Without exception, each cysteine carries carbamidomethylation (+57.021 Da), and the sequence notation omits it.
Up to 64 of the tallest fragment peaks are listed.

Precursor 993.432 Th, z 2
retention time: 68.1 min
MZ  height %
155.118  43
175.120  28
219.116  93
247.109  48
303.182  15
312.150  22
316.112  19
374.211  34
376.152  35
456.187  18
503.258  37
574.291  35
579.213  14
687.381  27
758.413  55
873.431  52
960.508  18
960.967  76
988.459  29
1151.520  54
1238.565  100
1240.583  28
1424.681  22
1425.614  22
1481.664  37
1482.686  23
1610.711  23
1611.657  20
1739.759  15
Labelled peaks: y1 (175.12), y2 (303.18), y3 (374.21), y4 (503.26), y5 (574.29), y6 (687.38), y7 (758.41), y8 (873.43), y9 (988.46), y10 (1151.52), y11 (1238.57), y13 (1481.66), y14 (1610.71), y15 (1739.76), b2 (247.11), b3 (376.15), a2 (219.12), int. EEG (316.11)
Possible sequences:
1. M[Oxidation]VEEGWSYDDALAEAQR, 99%
Modifications: oxidation on M1
Formula: C84H124N22O32S
Theoretical neutral mass: 1984.8473 Da
Cleavages seen: 14 of 16
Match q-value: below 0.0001
Source protein: Homoserine dehydrogenase (hom, A0A0H2ZNU7)
Location: 170-186
Measured neutral mass: 1984.849 Da
Order not shown by the fragments: M1-V2, G5-W6

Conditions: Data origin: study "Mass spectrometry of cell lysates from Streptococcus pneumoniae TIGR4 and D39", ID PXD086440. The study covers Streptococcus pneumoniae TIGR4 and Streptococcus pneumoniae D39. Recorded for this sample: strain: TIGR4; genotype: wild type; material: cell lysate; extract: size-exclusion fractions 4-5, >10 kDa, SDS-PAGE band. Proteolysis was carried out with trypsin. Run on Q Exactive HF.